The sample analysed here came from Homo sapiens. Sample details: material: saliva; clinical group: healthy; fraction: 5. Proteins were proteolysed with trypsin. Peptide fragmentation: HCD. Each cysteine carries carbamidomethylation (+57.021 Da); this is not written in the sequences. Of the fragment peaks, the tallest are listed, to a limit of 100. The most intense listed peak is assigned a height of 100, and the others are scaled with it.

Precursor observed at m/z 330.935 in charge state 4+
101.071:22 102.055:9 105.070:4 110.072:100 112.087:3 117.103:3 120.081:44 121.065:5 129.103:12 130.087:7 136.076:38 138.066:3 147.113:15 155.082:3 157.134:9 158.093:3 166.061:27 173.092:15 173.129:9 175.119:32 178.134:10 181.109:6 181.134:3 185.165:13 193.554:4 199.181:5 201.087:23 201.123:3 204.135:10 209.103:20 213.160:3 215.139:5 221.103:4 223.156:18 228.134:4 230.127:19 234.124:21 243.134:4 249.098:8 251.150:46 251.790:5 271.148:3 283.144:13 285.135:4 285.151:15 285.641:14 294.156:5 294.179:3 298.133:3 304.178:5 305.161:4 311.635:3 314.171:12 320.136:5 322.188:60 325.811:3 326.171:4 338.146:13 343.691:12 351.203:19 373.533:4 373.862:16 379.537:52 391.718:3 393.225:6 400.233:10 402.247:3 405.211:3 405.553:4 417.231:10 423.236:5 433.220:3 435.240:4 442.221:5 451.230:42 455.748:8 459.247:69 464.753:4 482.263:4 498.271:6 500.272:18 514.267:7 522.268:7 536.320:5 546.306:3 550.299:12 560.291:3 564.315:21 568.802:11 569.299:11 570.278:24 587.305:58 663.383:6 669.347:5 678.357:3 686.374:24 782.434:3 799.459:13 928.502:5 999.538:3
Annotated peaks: 175.12 = y1, 459.25 = y3, 230.13 = y3++, 587.31 = y4, 294.16 = y4++, 686.37 = y5, 343.69 = y5++, 799.46 = y6, 400.23 = y6++, 928.50 = y7, 464.75 = y7++, 568.80 = y9++, 379.54 = y9+++, 417.23 = y10+++, 322.19 = b3, 393.23 = b4, 522.27 = b5, 999.54 = b9, 500.27 = b9++, 158.09 = y1-NH3, 305.16 = y2-NH3, 442.22 = y3-NH3, 569.30 = y4-H2O, 570.28 = y4-NH3, 285.64 = y4-NH3++, 669.35 = y5-NH3, 782.43 = y6-NH3, 391.72 = y6-NH3++, 455.75 = y7-H2O++, 560.29 = y9-NH3++, 304.18 = b3-H2O, 157.13 = a2, 173.09 = internal AE-CO, 181.11 = internal HA-CO, 185.17 = internal LV-CO, 201.09 = internal AE, 209.10 = internal HA, 213.16 = internal LV, 215.14 = internal EL-CO, 223.16 = internal LH-CO, 228.13 = internal VQ, 243.13 = internal EL, 251.15 = internal LH, 285.14 = internal HF, 314.17 = internal AEL, 320.14 = internal HAE-H2O, 338.15 = internal HAE, 451.23 = internal LHAE, 101.07 = immonium Q, 102.06 = immonium E, 110.07 = immonium H, 112.09 = immonium R-NH3, 120.08 = immonium F
Ranking:
#1 ALHAELVQHFR - near certain
Species: Homo sapiens